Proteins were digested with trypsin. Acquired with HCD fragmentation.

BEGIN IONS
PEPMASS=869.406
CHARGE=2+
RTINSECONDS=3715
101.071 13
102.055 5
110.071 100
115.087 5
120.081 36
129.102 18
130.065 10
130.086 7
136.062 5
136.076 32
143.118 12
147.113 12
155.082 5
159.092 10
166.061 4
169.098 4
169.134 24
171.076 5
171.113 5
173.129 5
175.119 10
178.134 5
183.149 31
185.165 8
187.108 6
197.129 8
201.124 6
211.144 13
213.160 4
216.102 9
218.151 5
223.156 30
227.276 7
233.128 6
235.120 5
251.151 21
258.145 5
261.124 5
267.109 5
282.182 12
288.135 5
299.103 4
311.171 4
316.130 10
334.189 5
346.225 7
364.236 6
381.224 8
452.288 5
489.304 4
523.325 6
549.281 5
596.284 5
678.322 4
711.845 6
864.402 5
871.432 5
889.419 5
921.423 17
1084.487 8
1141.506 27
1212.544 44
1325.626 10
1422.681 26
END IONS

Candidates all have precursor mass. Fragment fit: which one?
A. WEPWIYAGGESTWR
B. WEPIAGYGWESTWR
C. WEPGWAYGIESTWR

Answer B: WEPIAGYGWESTWR.

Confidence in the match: secure
Fragment assignments:
Imm-E	102.055
Imm-Y	136.076
Imm-W	159.092
y1	175.119
int PIA	282.182
a2	288.135
b2	316.130
y4	549.281
y5	678.322
y12^2	711.845
y6	864.402
y7	921.423
y8	1084.487
y9	1141.506
y10	1212.544
y11	1325.626
y12	1422.681